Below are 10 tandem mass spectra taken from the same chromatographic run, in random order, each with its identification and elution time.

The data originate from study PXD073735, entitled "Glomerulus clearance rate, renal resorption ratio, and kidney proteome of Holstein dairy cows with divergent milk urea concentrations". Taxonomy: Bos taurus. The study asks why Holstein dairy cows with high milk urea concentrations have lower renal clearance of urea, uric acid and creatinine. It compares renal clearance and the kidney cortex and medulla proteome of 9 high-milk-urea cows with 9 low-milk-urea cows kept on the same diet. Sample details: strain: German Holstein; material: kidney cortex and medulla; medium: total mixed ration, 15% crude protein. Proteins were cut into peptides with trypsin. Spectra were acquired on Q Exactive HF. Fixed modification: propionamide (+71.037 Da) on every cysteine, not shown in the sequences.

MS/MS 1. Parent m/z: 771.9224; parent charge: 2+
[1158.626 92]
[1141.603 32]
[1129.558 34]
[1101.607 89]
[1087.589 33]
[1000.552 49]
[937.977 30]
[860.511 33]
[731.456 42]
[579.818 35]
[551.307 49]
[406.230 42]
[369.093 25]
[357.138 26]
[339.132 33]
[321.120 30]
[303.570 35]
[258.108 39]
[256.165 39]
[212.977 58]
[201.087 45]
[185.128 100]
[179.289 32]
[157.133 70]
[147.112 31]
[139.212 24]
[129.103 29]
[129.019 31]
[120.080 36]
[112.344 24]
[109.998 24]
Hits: {"AIAEGPGSELLVGTTK": "99%"}
Peak annotations: 185.128 is b2, 1158.626 is y12, 1101.607 is y11, 157.133 is a2, 551.307 is y11^2, 201.087 is int AE, 731.456 is y7, 406.230 is y4, 258.108 is int AEG, 256.165 is b3, 579.818 is y12^2, 860.511 is y8, 1141.603 is y12-17, 147.112 is y1, 129.103 is y1-18
Retention time: 56.8 min

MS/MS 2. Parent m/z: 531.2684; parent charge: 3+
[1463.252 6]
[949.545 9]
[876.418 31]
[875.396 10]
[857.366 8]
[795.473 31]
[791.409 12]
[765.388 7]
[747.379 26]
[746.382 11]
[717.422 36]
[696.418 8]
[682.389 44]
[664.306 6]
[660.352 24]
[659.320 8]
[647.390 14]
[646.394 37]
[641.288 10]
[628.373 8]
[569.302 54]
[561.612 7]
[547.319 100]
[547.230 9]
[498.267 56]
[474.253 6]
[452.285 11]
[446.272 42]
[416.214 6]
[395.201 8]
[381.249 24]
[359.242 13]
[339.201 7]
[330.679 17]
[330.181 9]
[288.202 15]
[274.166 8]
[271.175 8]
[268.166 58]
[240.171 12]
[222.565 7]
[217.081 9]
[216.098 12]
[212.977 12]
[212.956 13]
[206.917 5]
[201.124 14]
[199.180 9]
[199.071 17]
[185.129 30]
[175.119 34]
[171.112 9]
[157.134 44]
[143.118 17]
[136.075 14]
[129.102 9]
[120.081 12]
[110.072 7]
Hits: {"QSLSQDSEAVTSALR": "99%"}
Peak annotations: 547.319 is y5, 446.272 is y4, 646.394 is y6, 717.422 is y7, 175.119 is y1, 199.071 is b2-17, 288.202 is y2, 359.242 is y3, 216.098 is b2, 641.288 is b6-18, 628.373 is y6-18, 857.366 is b8-18, 274.166 is y5^2, 271.175 is y2-17, 416.214 is b4
Retention time: 50.3 min

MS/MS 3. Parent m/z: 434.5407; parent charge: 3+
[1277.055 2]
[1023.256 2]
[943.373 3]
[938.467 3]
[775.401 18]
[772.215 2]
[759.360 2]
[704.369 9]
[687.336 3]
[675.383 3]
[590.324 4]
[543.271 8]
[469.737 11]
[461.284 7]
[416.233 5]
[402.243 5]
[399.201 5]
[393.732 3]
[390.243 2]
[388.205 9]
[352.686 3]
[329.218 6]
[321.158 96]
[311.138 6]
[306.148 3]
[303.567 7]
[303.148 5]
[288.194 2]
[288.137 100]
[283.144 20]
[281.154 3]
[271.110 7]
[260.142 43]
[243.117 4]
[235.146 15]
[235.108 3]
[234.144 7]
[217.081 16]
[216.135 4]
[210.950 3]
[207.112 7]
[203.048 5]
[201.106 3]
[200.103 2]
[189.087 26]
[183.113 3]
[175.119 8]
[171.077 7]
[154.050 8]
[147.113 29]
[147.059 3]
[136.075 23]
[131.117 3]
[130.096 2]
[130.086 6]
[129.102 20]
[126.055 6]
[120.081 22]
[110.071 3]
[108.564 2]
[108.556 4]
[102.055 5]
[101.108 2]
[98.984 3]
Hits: {"SEFYANEASKR": "99%"}
Peak annotations: 189.087 is a2, 136.075 is imm. Y, 120.081 is imm. F, 775.401 is y7, 217.081 is b2, 469.737 is y8^2, 704.369 is y6, 388.205 is y7^2, 175.119 is y1, 543.271 is y9^2, 461.284 is y4, 102.055 is imm. E, 590.324 is y5, 938.467 is y8, 687.336 is y6-17, 352.686 is y6^2, 390.243 is y3, 101.108 is imm. K
Retention time: 21.3 min

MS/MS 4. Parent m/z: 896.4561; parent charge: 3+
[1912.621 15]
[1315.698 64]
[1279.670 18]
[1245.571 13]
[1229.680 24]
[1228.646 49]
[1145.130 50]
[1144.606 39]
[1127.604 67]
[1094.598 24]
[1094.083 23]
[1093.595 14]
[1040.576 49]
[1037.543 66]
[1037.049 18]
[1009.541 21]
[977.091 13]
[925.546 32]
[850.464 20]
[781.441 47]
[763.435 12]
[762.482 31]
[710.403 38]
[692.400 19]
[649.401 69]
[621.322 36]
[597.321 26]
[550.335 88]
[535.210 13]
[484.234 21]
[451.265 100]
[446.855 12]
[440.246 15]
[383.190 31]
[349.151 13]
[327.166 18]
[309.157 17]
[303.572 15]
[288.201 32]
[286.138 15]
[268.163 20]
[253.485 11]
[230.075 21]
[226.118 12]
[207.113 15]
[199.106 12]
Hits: {"TPVADLLASFNDQSTSDYLVVYLR": "99%"}
Peak annotations: 451.265 is y3, 550.335 is y4, 649.401 is y5, 1127.604 is y9, 1315.698 is y11, 1228.646 is y10, 1040.576 is y8, 781.441 is b8, 710.403 is b7, 925.546 is y7, 288.201 is y2, 762.482 is y6, 383.190 is int PVAD, 597.321 is b6, 484.234 is b5, 230.075 is int ND, 268.163 is int PVA, 850.464 is b9-18, 692.400 is b7-18, 286.138 is int VAD, 349.151 is int SFN, 763.435 is b8-18, 199.106 is b2
Retention time: 85.9 min

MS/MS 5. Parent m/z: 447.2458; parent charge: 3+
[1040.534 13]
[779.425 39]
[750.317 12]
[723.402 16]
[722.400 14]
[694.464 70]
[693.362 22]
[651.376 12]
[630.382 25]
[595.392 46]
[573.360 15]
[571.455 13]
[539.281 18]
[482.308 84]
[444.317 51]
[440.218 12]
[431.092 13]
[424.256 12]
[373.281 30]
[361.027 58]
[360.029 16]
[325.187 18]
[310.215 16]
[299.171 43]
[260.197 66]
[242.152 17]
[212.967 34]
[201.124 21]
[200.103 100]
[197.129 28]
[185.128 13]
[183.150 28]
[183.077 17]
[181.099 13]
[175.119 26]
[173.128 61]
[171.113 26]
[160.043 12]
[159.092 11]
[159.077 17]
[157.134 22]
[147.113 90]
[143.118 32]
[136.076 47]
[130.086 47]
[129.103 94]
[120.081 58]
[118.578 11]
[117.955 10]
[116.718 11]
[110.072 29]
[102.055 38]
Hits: {"VPINDGNGEAILK": "99%"}
Peak annotations: 129.103 is y1-18, 147.113 is y1, 260.197 is y2, 444.317 is y4, 130.086 is y1-17, 102.055 is imm. E, 373.281 is y3, 197.129 is b2, 630.382 is y6, 325.187 is int PIN, 539.281 is b5, 310.215 is b3, 573.360 is y5, 424.256 is b4
Likely co-fragmented peptide: AQVLPPLR [z=2] - 175.119 is y1, 200.103 is b2, 299.171 is b3, 482.308 is y4, 595.392 is y5, 694.464 is y6
Retention time: 44.7 min

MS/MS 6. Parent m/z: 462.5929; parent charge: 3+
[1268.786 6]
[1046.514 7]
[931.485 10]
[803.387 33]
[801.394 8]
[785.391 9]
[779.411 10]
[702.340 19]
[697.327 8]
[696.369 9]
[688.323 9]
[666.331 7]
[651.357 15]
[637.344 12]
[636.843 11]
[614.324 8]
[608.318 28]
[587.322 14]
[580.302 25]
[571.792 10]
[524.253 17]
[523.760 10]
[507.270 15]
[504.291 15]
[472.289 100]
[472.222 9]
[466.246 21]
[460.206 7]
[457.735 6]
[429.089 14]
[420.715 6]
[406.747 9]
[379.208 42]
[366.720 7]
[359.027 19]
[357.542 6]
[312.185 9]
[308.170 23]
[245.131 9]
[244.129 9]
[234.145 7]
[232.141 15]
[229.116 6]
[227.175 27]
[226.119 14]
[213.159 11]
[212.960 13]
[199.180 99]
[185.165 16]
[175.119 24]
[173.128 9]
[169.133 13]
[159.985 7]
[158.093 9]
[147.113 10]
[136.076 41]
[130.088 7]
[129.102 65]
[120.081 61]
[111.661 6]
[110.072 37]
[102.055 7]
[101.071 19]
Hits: {"ILLDKTDDPSLR": "99%"}
Peak annotations: 472.289 is y4, 199.180 is a2, 803.387 is y7, 227.175 is b2, 580.302 is y10^2, 175.119 is y1, 466.246 is y8^2, 702.340 is y6, 637.344 is y11^2 M+1, 636.843 is y11^2, 523.760 is y9^2, 931.485 is y8, 571.792 is y10-17^2, 158.093 is y1-17, 460.206 is int DKTD, 1046.514 is y9, 457.735 is y8-17^2
Retention time: 46.4 min

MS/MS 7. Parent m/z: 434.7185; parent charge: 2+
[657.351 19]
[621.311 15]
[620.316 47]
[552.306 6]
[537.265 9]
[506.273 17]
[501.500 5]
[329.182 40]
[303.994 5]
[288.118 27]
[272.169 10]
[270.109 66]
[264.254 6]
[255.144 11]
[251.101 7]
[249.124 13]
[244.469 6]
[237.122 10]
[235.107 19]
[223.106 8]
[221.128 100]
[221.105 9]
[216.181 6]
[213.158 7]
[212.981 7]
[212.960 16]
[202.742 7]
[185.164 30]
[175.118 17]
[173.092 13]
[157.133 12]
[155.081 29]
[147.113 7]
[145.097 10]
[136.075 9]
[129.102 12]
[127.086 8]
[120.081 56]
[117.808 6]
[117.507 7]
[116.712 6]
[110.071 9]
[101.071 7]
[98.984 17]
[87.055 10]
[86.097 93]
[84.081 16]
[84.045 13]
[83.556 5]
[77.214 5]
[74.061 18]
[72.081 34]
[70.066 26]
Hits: {"TFNSFPR": "90%"}
Peak annotations: 221.128 is a2, 120.081 is imm. F, 620.316 is y5, 70.066 is imm. P, 74.061 is a1, 506.273 is y4, 175.118 is y1, 249.124 is b2, 255.144 is y2-17, 272.169 is y2, 87.055 is imm. N
Retention time: 35.4 min

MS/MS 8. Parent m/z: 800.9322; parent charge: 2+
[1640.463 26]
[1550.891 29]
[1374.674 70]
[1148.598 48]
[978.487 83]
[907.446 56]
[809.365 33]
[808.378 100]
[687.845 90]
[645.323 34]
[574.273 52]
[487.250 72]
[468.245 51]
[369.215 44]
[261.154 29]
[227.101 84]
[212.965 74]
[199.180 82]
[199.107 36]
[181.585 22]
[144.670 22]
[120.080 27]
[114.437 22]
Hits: {"LLPEGLAVYASPENK": "99%"}
Peak annotations: 808.378 is y7, 687.845 is y13^2, 227.101 is int PE, 978.487 is y9, 199.180 is a2, 487.250 is y4, 1374.674 is y13, 907.446 is y8, 574.273 is y5, 468.245 is int PEGLA, 1148.598 is y11, 199.107 is int PE-28, 645.323 is y6, 261.154 is y2
Retention time: 65.5 min

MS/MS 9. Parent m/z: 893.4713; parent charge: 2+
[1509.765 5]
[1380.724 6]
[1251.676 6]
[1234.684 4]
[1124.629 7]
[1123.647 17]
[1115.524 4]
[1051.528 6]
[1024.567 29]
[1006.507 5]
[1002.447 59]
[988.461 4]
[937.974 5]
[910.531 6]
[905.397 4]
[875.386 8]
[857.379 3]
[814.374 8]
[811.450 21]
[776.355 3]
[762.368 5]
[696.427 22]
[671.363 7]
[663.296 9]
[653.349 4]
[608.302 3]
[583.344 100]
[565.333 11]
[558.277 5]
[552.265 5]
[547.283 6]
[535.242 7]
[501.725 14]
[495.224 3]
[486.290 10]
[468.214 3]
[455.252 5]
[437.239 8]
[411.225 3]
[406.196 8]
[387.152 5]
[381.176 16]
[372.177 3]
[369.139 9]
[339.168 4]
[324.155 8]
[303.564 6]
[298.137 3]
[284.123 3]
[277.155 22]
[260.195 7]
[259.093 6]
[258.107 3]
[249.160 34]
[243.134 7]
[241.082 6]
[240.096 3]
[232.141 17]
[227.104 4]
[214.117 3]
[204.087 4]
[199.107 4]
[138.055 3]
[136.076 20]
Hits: {"YLEEQVNVDLPPEIK": "99%"}
Peak annotations: 583.344 is y5, 249.160 is a2, 1024.567 is y9, 277.155 is b2, 696.427 is y6, 811.450 is y7, 136.076 is imm. Y, 1123.647 is y10, 565.333 is y5-18, 486.290 is y4, 369.139 is int EEQ-18, 663.296 is b5, 437.239 is int LPPE, 324.155 is int PPE, 406.196 is b3, 535.242 is b4, 260.195 is y2, 243.134 is int LE, 241.082 is int EE-18, 259.093 is int EE, 1251.676 is y11, 910.531 is y8, 1380.724 is y12, 762.368 is b6, 1509.765 is y13, 387.152 is int EEQ, 227.104 is int PE, 1234.684 is y11-17, 199.107 is int PE-28, 258.107 is int EQ, 240.096 is int EQ-18, 214.117 is int VN, 372.177 is int LEE
Likely co-fragmented peptide: LLDSLEPPGEPGPSSSIPENDTVDGR [z=3] - 232.141 is y2, 547.283 is y5, 671.363 is b6, 776.355 is y7, 905.397 is y8, 1002.447 is y9, 1051.528 is b10, 1115.524 is y10
Retention time: 67.4 min

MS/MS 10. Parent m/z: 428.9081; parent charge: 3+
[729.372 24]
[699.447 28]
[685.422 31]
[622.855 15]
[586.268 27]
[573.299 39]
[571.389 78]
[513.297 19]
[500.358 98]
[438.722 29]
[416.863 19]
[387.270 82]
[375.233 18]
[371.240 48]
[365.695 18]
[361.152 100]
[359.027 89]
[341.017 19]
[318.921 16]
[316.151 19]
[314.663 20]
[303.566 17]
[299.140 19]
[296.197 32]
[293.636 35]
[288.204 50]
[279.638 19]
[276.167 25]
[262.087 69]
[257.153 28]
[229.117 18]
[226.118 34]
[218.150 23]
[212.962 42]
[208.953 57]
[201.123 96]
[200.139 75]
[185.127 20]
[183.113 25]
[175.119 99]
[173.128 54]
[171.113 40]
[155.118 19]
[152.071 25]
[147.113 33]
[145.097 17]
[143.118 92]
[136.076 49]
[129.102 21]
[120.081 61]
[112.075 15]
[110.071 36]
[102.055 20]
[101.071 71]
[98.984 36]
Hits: {"NM[Oxidation]VPQQALVIR": "99%"}
Peak annotations: 361.152 is b3, 175.119 is y1, 500.358 is y4, 387.270 is y3, 571.389 is y5, 101.071 is imm. Q, 262.087 is b2, 288.204 is y2, 699.447 is y6, 586.268 is b5
Retention time: 44.1 min